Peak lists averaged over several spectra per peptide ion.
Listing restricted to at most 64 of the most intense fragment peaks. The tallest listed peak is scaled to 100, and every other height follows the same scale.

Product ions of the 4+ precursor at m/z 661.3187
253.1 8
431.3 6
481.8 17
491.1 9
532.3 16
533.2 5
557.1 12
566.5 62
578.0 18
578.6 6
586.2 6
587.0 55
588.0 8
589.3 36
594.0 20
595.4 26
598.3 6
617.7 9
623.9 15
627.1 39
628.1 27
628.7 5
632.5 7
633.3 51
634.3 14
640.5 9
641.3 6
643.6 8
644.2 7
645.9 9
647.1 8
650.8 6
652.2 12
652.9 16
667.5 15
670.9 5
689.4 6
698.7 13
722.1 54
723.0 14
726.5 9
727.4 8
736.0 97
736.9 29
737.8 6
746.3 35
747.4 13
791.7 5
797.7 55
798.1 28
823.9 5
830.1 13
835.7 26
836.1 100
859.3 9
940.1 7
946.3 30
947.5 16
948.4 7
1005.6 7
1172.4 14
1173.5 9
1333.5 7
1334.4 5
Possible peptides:
#1 HDADRVC[Carbamidomethyl]GFQFHPESILTTQGAR | 99%
Modifications: carbamidomethylation on C7; Chemical formula: C113H172N36O36S; Calculated mass: 2641.2456 Da; Explained intensity: 50%; Backbone bonds with an ion: 11 of 22; Source protein: Bifunctional protein TrpGD (trpGD, P00904); Residues: 159-181; Order not shown by the fragments: A3-Q10, P13-E14, Q20-R23
Peak assignments: y4+ 431.3; y5+ +T 532.3; y6+ +T 633.3; y7+ +L 746.3; y8+ +I 859.3; y9+ +S 946.3; y11+ +PE 1172.4; y11++ 587.0; y21+++ 797.7; y22+++ +D 835.7; b2+ +HD 253.1; b10++ 594.0; b11+ +F 1333.5; b11++ 667.5; b12++ +H 736.0; b12+++ 491.1; b14+++ +PE 566.5; b17++ +SIL 1005.6; b16-H2O++ 940.1; b15+++ or b5+ 595.4; y5+ isotope 533.2; y6+ isotope 634.3; y7+ isotope 747.4; y11+ isotope 1173.5; b11+ isotope 1334.4

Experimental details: Sample species: Escherichia coli. These are CID spectra. MS2 resolution: low (0.5 m/z tolerance).